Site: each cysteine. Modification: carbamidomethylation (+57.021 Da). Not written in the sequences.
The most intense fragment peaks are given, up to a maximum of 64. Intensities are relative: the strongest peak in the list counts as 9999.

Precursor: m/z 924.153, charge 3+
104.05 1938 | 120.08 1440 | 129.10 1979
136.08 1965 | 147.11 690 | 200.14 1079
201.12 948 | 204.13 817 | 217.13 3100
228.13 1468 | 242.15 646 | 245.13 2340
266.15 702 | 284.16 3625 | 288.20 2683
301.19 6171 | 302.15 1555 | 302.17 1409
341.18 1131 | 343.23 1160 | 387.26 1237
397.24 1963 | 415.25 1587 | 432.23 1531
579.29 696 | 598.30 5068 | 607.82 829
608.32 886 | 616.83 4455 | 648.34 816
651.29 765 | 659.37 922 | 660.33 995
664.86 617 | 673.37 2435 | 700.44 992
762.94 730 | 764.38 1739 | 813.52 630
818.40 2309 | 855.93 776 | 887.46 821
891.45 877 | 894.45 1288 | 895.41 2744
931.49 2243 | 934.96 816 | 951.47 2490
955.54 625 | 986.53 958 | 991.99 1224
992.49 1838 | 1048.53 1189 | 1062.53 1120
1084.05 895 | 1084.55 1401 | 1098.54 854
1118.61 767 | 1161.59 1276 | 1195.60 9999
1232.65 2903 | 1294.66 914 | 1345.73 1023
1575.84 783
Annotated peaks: 104.05 M immonium; 120.08 F immonium; 129.10 y1-H2O; 136.08 Y immonium; 147.11 y1; 200.14 internal NI-CO; 201.12 b2; 204.13 y2; 217.13 internal PF-CO; 228.13 internal NI; 245.13 internal PF; 284.16 b3-H2O; 301.19 y3; 302.15 internal PFG; 302.17 b3; 341.18 internal PDK; 387.26 a4; 397.24 b4-H2O; 415.25 b4; 432.23 y4; 579.29 y5; 598.30 y11++; 607.82 b11-H2O++; 608.32 b11-NH3++; 616.83 b11++; 673.37 b12++; 818.40 y15-NH3++; 894.45 y8; 951.47 y9; 955.54 b9; 1098.54 y10; 1118.61 b10; 1161.59 b21-NH3++; 1195.60 y11; 1232.65 b11; 1294.66 y12; 1345.73 b12; 1575.84 b14
Sequences that fit:
  LSTLPDKLSYNIMVPFGPFAFMPGK (confident)
Mods: none | Chemical formula: C132H200N28O33S2 | Intensity explained: 72% | Cleavages seen: 17 of 24 | From protein: Unconventional prefoldin RPB5 interactor 1 (URI1, O94763) | Species: Homo sapiens | Neutral mass: 2769.437 Da | Order not shown by the fragments: L1-S2, P5-S9, P18-A20

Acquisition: Organism(s): Homo sapiens. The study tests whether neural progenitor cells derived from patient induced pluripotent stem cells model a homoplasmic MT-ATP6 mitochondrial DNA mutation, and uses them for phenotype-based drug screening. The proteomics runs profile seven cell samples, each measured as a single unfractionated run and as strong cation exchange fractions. Sample conditions: method: strong cation exchange fractionation; extract: strong cation exchange peptide fraction; fraction: SCX fraction X. Digestion enzyme: trypsin. Ions fragmented via HCD.